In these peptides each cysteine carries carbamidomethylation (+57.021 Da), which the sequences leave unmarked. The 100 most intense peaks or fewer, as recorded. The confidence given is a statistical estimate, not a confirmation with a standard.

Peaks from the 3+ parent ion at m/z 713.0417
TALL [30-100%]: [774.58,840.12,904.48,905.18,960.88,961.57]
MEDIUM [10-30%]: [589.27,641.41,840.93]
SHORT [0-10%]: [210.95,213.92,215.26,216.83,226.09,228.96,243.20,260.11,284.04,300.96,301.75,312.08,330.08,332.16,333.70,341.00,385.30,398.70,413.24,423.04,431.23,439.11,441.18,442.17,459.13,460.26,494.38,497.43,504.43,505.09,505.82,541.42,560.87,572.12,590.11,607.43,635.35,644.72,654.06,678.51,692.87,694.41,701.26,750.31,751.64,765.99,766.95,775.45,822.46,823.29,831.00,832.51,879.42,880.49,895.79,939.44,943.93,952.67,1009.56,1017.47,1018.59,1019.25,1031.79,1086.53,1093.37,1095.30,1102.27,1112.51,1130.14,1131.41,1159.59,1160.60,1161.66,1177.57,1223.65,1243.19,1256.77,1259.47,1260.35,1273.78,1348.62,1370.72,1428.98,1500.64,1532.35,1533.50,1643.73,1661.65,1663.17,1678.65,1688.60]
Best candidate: TDLEMQIEGLKEE(me)LAYLK [80%]; or TDLEMQIEGLKE(me)ELAYLK [5%]
Organism: Homo sapiens; Measured neutral mass: 2136.103 Da
Assigned peaks for the first candidate: 312.08 b3-H2O, 330.08 b3, 423.04 y3, 441.18 b4-H2O, 442.17 b4-H2O M+1, 459.13 b4, 460.26 b4 M+1, 494.38 y4, 504.43 y8++, 560.87 y9++, 572.12 b5-H2O, 589.27 y10++ or y5-H2O, 607.43 y5, 641.41 y16+++, 644.72 y11-H2O++, 654.06 y11++, 694.41 b12++, 750.31 y6, 765.99 b13++, 774.58 y13++, 822.46 b14++, 840.12 y14++, 879.42 y7, 880.49 y7 M+1, 904.48 y15++, 960.88 y16++, 1018.59 y17++

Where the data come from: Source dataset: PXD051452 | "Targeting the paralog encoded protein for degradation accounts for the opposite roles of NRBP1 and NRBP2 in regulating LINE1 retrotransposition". The sample under study is from Homo sapiens. Sample details: strain: MCF-7; material: cells; extract: immunoprecipitate, in-gel trypsin digest. The protein sample was treated with trypsin for digestion. Fragment tolerance: 0.5 m/z.